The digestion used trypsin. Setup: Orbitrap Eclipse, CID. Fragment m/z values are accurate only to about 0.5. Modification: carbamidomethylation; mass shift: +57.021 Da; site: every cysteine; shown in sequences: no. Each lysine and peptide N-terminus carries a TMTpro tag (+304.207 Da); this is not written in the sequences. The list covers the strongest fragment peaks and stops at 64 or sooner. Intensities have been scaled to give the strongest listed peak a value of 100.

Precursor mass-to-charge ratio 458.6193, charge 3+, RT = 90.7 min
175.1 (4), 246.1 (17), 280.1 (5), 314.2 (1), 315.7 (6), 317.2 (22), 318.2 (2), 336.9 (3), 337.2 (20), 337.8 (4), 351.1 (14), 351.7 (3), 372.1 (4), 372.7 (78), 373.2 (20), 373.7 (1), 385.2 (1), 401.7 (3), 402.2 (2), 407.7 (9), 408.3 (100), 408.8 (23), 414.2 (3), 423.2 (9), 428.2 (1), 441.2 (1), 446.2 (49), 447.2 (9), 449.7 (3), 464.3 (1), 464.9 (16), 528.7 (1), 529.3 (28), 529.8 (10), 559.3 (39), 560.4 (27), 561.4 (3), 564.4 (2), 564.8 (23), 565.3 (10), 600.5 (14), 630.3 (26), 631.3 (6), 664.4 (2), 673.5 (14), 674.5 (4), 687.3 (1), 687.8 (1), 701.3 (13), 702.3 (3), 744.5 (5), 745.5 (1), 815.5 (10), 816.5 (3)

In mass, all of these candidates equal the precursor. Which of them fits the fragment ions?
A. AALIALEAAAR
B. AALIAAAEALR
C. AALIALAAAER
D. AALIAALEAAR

D

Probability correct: 99%
Interpreted peaks: [(175.1, "y1"), (246.1, "y2"), (280.1, "y5(2+)"), (315.7, "y6(2+)"), (317.2, "y3"), (337.2, "b4(2+)"), (351.1, "y7(2+)"), (372.7, "b5(2+)"), (407.7, "y8(2+)"), (446.2, "y4"), (447.2, "y4 13C"), (464.9, "b7(2+)"), (529.3, "b8(2+)"), (559.3, "y5"), (564.8, "b9(2+)"), (600.5, "b10(2+)"), (630.3, "y6"), (631.3, "y6 13C"), (673.5, "b4"), (674.5, "b4 13C"), (701.3, "y7"), (702.3, "y7 13C"), (744.5, "b5"), (745.5, "b5 13C"), (815.5, "b6"), (816.5, "b6 13C")]